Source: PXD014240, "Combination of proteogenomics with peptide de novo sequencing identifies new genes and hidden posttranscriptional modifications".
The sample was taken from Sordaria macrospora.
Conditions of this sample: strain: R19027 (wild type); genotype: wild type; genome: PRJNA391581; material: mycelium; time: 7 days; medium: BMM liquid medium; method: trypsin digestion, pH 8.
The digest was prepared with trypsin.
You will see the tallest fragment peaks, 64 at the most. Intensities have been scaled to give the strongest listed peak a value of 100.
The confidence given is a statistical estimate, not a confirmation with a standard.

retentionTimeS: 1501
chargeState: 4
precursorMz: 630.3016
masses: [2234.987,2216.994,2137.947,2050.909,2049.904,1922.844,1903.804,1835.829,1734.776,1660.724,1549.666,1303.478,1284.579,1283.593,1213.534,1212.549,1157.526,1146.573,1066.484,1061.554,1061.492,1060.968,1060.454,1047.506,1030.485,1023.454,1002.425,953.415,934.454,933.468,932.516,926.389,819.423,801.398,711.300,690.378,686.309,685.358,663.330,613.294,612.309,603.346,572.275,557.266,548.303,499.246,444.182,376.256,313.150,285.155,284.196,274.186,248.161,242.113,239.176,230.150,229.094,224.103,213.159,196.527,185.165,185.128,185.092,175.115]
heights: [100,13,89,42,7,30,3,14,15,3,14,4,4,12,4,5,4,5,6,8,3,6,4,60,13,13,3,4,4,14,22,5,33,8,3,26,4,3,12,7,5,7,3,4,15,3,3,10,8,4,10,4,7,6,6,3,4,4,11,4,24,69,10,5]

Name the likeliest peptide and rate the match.
AIVPSGASTGQHEAC(triox)ELRDGDKTK (0.90)

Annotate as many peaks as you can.
int PS: 185.092
b2: 185.128
int IV-CO: 185.165
int IV: 213.159
int PSG-H2O: 224.103
y2-H2O: 230.150
int PSG: 242.113
y2: 248.161
b3: 284.196
int PSGA: 313.150
y3: 376.256
int RDGD: 444.182
y5: 548.303
y6: 663.330
y7: 819.423
y8: 932.516
y17-NH3 2+: 953.415
y20-H2O 2+: 1060.454
y20-NH3 2+: 1060.968
y9: 1061.554
y10: 1212.549
y11: 1283.593
y13: 1549.666
y14-NH3: 1660.724
y15: 1734.776
y16: 1835.829
y17: 1922.844
y19: 2050.909
y20: 2137.947
y21-H2O: 2216.994
y21: 2234.987

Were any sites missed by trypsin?
missed=2; after R18 and K22.

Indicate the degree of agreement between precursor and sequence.
Against the calculated m/z of 630.3014, the error is +0.3 ppm.

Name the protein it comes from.
Enolase (SMACR_00379, A0A8S8ZQ61), residues 33 to 56.